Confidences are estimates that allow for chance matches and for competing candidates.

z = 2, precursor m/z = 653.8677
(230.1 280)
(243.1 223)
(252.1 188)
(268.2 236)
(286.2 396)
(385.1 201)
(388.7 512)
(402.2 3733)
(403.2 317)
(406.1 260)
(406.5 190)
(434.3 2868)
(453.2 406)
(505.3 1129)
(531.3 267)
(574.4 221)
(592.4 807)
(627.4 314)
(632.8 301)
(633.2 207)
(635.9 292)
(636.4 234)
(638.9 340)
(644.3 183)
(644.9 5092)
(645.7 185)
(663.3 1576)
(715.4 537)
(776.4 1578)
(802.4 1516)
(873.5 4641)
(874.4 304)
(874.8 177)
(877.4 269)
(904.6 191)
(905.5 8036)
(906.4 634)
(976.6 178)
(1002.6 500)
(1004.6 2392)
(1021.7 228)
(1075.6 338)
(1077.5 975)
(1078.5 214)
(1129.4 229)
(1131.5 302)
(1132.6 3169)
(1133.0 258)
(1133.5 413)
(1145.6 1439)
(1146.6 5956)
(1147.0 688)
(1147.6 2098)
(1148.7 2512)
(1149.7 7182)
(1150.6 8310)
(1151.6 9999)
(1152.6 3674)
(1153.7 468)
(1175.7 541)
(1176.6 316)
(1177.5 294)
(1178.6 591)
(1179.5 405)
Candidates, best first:
* [+304.2071]-EASALEVQR (prob. 99%)
Modified residues: a TMTpro tag on the N-terminus
Chemical formula: C49[13C]7H96N14[15N]2O19
Monoisotopic mass: 1305.7213 Da
Mass error: -0.4 ppm
Explained intensity: 43%
Species: Streptomyces formicae
Order not fixed by the main ion series: none
Identified fragments: 286.2 -> y2-NH3, 385.1 -> y3-NH3, 402.2 -> y3, 403.2 -> y3 M+1, 434.3 -> b1, 505.3 -> b2, 531.3 -> y4, 574.4 -> b3-H2O, 592.4 -> b3, 627.4 -> y5-NH3, 644.9 -> precursor-H2O++, 663.3 -> b4, 715.4 -> y6, 776.4 -> b5, 802.4 -> y7, 873.5 -> y8, 874.4 -> y8 M+1, 877.4 -> a6, 905.5 -> b6, 906.4 -> b6 M+1, 1004.6 -> b7, 1132.6 -> b8

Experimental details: Source species: Streptomyces formicae. Recorded for this sample: material: whole-cell biomass; medium: SFM agar; time: 5 days growth. Digestion: trypsin. Tandem mass spectra were obtained on Orbitrap Eclipse by means of CID fragmentation. Fragment masses are of low resolution, good to about 0.5 m/z.